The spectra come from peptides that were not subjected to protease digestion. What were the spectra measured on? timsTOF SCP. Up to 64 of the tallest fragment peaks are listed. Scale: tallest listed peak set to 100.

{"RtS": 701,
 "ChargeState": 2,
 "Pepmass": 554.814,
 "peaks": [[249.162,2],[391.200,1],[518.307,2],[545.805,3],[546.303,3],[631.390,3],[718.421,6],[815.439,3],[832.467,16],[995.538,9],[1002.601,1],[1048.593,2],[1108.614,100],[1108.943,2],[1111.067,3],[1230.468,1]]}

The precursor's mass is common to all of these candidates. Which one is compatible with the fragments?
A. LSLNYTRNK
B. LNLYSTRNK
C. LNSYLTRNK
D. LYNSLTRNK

The answer is LYNSLTRNK, option D. Matched b and y ions by option: 2 for A, 2 for B, 3 for C and 6 for D.

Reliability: 99%
Peaks accounted for: 249.162 a2, 391.200 b3, 518.307 y4, 545.805 parent-18^2, 546.303 parent-17^2, 631.390 y5, 718.421 y6, 815.439 y7-17, 832.467 y7, 995.538 y8, 1108.614 parent